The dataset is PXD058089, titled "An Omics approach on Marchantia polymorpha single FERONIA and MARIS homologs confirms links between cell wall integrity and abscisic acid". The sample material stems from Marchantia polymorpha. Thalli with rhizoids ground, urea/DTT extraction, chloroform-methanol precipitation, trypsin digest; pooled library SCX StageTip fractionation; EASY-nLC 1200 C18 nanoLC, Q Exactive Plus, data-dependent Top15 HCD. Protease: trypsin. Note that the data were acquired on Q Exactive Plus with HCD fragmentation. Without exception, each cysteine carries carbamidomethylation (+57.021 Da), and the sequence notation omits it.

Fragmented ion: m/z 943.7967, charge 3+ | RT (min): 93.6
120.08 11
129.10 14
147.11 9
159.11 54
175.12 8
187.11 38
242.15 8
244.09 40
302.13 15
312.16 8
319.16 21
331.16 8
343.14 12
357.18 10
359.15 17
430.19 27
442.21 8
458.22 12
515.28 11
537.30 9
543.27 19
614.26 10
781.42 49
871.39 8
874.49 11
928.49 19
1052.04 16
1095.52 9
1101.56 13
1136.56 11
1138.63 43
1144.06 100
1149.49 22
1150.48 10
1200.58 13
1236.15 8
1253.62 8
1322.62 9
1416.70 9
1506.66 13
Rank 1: SVDQLPMNVGDEKYDPLFPFGYGLK
Assignment confidence: confident
Monoisotopic mass: 2828.3731 Da; Mass error: -1.7 ppm; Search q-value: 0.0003; Order taken from the database: S1-V2, M7-K13, Y14-D15, P16-L17, P19-F20, G21-Y22, G23-L24
Ions assigned:
ion	m/z
imm. F	120.08
y(1)-H2O+	129.10
y(1)+	147.11
y(3)++	159.11
b(2)+	187.11
int. QL	242.15
int. DQ	244.09
b(3)+	302.13
int. PMN	343.14
int. DQL	357.18
b(4)+	430.19
int. PMNV	442.21
a(5)+	515.28
y(5)+	537.30
b(5)+	543.27
int. PMNVGD	614.26
y(7)+	781.42
y(8)+	928.49
y(19)++	1095.52
y(10)+	1138.63
y(20)++	1144.06
y(21)++	1200.58
y(12)+	1416.70